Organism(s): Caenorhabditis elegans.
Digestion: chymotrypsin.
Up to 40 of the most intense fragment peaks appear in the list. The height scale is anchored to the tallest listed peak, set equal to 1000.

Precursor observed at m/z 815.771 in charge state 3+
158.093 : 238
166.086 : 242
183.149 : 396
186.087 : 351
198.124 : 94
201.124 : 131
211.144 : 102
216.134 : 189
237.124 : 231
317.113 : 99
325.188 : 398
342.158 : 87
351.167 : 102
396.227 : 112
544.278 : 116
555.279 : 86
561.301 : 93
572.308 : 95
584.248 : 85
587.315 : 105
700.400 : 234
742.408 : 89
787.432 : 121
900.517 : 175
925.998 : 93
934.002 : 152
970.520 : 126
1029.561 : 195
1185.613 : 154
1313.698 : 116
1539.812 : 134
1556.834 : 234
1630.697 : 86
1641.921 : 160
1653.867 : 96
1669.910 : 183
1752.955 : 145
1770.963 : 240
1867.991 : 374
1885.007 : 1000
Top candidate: SKKNEISIENGLKDITNPINAF
Match confidence: firm
Other contenders: none
Chemical formula: C107H177N29O36 | Calculated mass: 2444.2911 Da | Bonds covered: 15 of 21
Marked peaks: 166.09 -> y1 +F; 237.12 -> y2 +A; 351.17 -> y3 +N; 561.30 -> y5 +PI; 216.13 -> b2 +SK; 587.32 -> b5 +KNE; 700.40 -> b6 +I; 787.43 -> b7 +S; 900.52 -> b8 +I; 1029.56 -> b9 +E; 572.31 -> b10²⁺ +N; 1313.70 -> b12 +GL; 1556.83 -> b14 +KD; 1669.91 -> b15 +I; 1770.96 -> b16 +T; 1885.01 -> b17 +N; 544.28 -> y5-NH3; 198.12 -> b2-H2O; 1539.81 -> b14-NH3; 1752.96 -> b16-H2O; 1867.99 -> b17-NH3; 934.00 -> b17-H2O²⁺; 1641.92 -> a15; 158.09 -> int NA-CO; 183.15 -> int PI-CO; 186.09 -> int NA; 201.12 -> int IS; 211.14 -> int PI; 325.19 -> int NPI; 396.23 -> int PINA